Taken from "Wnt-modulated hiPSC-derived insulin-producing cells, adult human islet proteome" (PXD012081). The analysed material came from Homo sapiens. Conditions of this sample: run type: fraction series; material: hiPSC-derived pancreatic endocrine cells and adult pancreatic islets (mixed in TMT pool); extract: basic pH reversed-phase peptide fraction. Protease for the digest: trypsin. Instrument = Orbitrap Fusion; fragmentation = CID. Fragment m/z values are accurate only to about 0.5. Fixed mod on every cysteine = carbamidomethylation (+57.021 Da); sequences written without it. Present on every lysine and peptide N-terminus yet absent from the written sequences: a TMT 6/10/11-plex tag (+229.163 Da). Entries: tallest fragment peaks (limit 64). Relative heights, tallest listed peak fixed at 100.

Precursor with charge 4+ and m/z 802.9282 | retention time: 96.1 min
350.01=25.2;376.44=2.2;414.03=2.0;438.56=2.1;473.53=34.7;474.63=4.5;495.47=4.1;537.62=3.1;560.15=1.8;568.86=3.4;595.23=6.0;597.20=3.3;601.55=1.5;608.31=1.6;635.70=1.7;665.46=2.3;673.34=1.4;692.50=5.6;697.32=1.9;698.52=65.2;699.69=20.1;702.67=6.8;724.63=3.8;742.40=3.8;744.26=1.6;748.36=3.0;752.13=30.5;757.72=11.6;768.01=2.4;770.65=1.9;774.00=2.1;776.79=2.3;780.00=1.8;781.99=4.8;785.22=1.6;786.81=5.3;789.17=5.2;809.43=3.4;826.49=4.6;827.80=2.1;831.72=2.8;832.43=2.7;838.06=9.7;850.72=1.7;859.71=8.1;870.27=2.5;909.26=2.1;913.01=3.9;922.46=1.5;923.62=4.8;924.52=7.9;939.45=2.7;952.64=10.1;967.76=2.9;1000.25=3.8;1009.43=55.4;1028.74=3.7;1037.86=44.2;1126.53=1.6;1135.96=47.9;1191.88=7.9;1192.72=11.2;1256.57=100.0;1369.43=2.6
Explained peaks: y1 +K 376.44, y2 +P 473.53, y4 +PQ 698.52, y4++ 350.01, y5 +Q 826.49, y9 1192.72, y16++ 967.76, b11++ 752.13, b13++ +SQ 859.71, b15++ +EG 952.64, b16++ +L 1009.43, b17++ +G 1037.86, b21++ 1256.57, y8 or b19++ 1135.96, y2 iso1 474.63, y4 iso1 699.69
Possible peptides:
* TREDNDLDSQVSQEGLGPVLQPQPK (almost certain)
Chemical formula: C131[13C]8H228N36[15N]2O48; Error: +1.9 ppm; Protein match: HCLS1-associated protein X-1 (HAX1, O00165); Taxon: Homo sapiens; Precursor neutral mass: 3207.684 Da; Residues whose order the peaks leave open: T1-S9, Q10-V11, S12-Q13, E14-G15, P18-L20, P22-Q23